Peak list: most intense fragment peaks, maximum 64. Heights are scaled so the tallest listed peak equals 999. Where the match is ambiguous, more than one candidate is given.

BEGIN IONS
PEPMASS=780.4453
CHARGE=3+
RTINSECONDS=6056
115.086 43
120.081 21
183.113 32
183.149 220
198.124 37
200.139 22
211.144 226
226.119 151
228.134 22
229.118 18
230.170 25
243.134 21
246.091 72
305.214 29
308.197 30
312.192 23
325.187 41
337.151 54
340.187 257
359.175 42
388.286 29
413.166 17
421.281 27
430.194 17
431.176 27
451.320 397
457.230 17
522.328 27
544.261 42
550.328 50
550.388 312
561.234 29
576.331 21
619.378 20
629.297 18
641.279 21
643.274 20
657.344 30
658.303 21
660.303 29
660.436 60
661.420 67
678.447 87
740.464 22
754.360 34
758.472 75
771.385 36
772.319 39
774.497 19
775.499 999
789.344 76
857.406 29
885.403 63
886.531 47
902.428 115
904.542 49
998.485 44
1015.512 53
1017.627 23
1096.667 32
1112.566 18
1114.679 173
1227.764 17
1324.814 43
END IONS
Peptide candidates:
1) MNLSDVELIPLPLEPQVK[TMTpro], probability 99%
PTMs: a TMTpro tag on K18
Formula: C100[13C]7H180N22[15N]2O31S
Precursor error: -0.1 ppm
Intensity explained: 87%
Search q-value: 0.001
Protein match: Phosphatidylinositol 3-kinase catalytic subunit type 3 (Pik3c3, O88763)
Location: 583-600
Protein's organism: Rattus norvegicus
Observed mass: 2338.314 Da
Ion assignments: {"451.32": "y1", "550.39": "y2", "678.45": "y3", "775.50": "y4", "904.54": "y5", "1017.63": "y6", "1114.68": "y7", "1227.76": "y8", "1324.81": "y9", "246.09": "b2", "359.18": "b3", "561.23": "b5", "660.30": "b6", "789.34": "b7", "902.43": "b8", "1015.51": "b9", "1112.57": "b10", "660.44": "y3-18", "661.42": "y3-17", "758.47": "y4-17", "886.53": "y5-18", "1096.67": "y7-18", "643.27": "b6-17", "772.32": "b7-17", "885.40": "b8-17", "998.49": "b9-17", "183.15": "int. IP-28", "198.12": "int. PQ-28", "200.14": "int. NL-28", "211.14": "int. IP", "226.12": "int. PQ", "228.13": "int. NL", "229.12": "int. VE", "243.13": "int. EL", "308.20": "int. PLP", "325.19": "int. PQV", "340.19": "int. PLE", "421.28": "int. IPLP", "430.19": "int. NLSD", "431.18": "int. SDVE", "457.23": "int. DVEL", "305.21": "cleaved tag"}

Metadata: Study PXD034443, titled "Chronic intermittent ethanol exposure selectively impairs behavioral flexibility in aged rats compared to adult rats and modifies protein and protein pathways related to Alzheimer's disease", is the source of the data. Sample origin: Rattus norvegicus. Experimental condition: material: hippocampus; time: young adult (8 weeks old at start); tmt mix: ethanol gavage and water gavage rats; fraction: 24. Protein digestion was performed with trypsin. Spectra from Q Exactive HF.